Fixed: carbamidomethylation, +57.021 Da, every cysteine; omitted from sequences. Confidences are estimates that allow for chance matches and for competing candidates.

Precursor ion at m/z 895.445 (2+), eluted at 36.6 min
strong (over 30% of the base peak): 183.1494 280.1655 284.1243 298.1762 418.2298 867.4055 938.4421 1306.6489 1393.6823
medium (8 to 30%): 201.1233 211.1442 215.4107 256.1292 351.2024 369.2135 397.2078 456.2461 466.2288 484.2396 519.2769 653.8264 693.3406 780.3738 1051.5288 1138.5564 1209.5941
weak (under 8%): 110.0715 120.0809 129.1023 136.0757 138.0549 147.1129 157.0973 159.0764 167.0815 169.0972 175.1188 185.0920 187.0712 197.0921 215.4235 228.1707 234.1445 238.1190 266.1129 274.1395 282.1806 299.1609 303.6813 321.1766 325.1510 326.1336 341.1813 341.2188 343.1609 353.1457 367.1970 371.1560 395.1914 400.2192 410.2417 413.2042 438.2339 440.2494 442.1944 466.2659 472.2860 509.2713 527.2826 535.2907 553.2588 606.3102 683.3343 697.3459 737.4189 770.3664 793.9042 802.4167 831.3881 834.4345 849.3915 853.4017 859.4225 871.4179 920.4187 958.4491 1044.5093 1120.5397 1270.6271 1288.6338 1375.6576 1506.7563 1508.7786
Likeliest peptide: DAPISPASIASSSSTPSSK
Probability correct: 99%
Chemical formula: C74H124N20O31
Monoisotopic mass: 1788.8741 Da
Matched intensity: 85%
Bonds covered: 17 of 18
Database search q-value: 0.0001
Identified fragments: y14 at 1306.65; int(PIS) at 298.18; b3 at 284.12; int(PI-CO) at 183.15; y4 at 418.23; y10 at 938.44; y15 at 1393.68; y9 at 867.41; int(PIS-H2O) at 280.17; int(PI) at 211.14; y12 at 1138.56; b5 at 484.24; a4 at 369.21; a3 at 256.13; y7 at 693.34; y8 at 780.37; y11 at 1051.53; b4 at 397.21; a5 at 456.25; y13 at 1209.59; int(IS) at 201.12; y5 at 519.28; b5-H2O at 466.23; y14(2+) at 653.83; y17(2+) at 802.42; y6 at 606.31; int(SP) at 185.09; y2 at 234.14; int(SPAS) at 343.16; int(AP) at 169.10; b2 at 187.07; int(PASIAS) at 527.28; y4-H2O at 400.22; int(PISPA) at 466.27; a2 at 159.08; y1 at 147.11; y16 at 1506.76; y14-H2O at 1288.63; y1-H2O at 129.10; int(PASIA) at 440.25; b3-H2O at 266.11; y3 at 321.18; int(SP-CO) at 157.10; y15(2+) at 697.35; b9-H2O at 834.43; y12-H2O at 1120.54; y9-H2O at 849.39; y15-H2O at 1375.66; int(SP-H2O) at 167.08; int(API) at 282.18; y17-NH3(2+) at 793.90

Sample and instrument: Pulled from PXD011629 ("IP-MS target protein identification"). Monoclonal antibodies were used to immunoprecipitate their target proteins from cell culture extracts, maize or zebrafish tissue lysates. The specific bands, identified by comparison with a negative antibody control on SDS-PAGE and Western blot, were excised and analysed by LC-MS/MS to identify the antigen. Digestion was done with trypsin. The experiment used HCD for fragmentation.